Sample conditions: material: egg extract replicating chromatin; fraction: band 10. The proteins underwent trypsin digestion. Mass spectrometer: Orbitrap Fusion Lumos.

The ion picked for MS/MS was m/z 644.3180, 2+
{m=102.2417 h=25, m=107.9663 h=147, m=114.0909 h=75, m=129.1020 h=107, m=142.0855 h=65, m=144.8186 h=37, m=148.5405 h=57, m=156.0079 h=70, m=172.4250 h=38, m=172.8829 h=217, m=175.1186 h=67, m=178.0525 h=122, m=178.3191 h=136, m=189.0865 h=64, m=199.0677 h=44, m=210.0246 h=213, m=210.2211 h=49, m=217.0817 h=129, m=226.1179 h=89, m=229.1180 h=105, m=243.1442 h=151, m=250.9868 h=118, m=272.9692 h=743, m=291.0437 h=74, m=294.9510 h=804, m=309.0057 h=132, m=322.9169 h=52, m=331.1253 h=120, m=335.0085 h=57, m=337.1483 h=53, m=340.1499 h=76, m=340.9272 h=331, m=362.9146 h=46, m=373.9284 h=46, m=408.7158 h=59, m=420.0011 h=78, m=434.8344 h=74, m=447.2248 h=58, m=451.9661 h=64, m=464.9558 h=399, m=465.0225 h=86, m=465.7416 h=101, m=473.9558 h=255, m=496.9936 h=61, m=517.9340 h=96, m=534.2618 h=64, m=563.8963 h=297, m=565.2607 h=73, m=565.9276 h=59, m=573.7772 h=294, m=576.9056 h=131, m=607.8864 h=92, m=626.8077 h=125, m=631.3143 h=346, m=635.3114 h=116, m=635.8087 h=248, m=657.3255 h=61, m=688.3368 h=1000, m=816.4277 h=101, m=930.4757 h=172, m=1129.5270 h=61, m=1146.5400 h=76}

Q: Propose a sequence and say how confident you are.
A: [Acetyl]-VSENKGPSGQSR, probability 99%

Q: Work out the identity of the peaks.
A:
mz,ion
114.0909,a1
142.0855,b1
175.1186,y1
229.1180,b2
331.1253,int SEN
340.1499,b3-H2O
408.7158,y8^2
447.2248,y4
465.7416,y9^2
534.2618,y5
565.2607,y11-NH3^2
573.7772,y11^2
631.3143,y6
635.3114,parent-H2O^2
635.8087,parent-NH3^2
657.3255,b6
688.3368,y7
816.4277,y8
930.4757,y9
1129.5270,y11-NH3
1146.5400,y11

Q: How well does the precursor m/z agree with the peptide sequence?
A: That is an error of 0.0 ppm, since the calculated m/z is 644.3180.

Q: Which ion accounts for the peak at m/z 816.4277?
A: The m/z 816.4277 peak is y8, meaning the last 8 residues (KGPSGQSR), charge 1+.